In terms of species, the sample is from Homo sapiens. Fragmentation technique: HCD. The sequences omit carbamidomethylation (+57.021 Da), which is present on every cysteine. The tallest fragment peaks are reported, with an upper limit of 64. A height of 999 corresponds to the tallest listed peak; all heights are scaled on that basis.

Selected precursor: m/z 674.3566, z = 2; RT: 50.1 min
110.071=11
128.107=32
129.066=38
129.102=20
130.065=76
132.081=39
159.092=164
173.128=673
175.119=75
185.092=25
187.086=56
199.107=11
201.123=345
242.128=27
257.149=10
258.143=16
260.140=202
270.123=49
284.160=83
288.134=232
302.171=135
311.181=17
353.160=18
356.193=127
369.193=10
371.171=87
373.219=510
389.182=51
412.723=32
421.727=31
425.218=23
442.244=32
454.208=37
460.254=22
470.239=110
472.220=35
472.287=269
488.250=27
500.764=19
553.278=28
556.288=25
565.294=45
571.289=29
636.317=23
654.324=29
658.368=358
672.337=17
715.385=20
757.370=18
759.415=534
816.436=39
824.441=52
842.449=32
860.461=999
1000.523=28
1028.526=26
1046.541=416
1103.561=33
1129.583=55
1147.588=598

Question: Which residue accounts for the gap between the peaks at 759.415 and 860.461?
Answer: Observed difference: 101.046. Matching residue: threonine (T). Residue mass: 101.048.

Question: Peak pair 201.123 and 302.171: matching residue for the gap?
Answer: Peak-to-peak difference 101.048; matches threonine (T), residue mass 101.048.

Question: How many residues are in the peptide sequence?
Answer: 11 residues.

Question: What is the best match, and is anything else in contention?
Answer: {"TVTWTTWVPTR": "very high, 99%"}

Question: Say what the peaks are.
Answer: 175.119 is y1; 373.219 is y3; 472.287 is y4; 658.368 is y5; 759.415 is y6; 860.461 is y7; 1046.541 is y8; 1147.588 is y9; 201.123 is b2; 302.171 is b3; 488.250 is b4; 356.193 is y3-NH3; 842.449 is y7-H2O; 421.727 is y7-H2O²⁺; 1028.526 is y8-H2O; 1129.583 is y9-H2O; 565.294 is y9-H2O²⁺; 284.160 is b3-H2O; 470.239 is b4-H2O; 571.289 is b5-H2O; 672.337 is b6-H2O; 173.128 is a2; 460.254 is a4; 199.107 is int PT; 260.140 is int TW-CO; 270.123 is int TW-H2O; 288.134 is int TW; 371.171 is int TWT-H2O; 389.182 is int TWT; 159.092 is Imm-W

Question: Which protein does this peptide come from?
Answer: Acid phosphatase type 7 (ACP7, Q6ZNF0), residues 47 to 57.

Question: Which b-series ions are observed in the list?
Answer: b2, b3 and b4.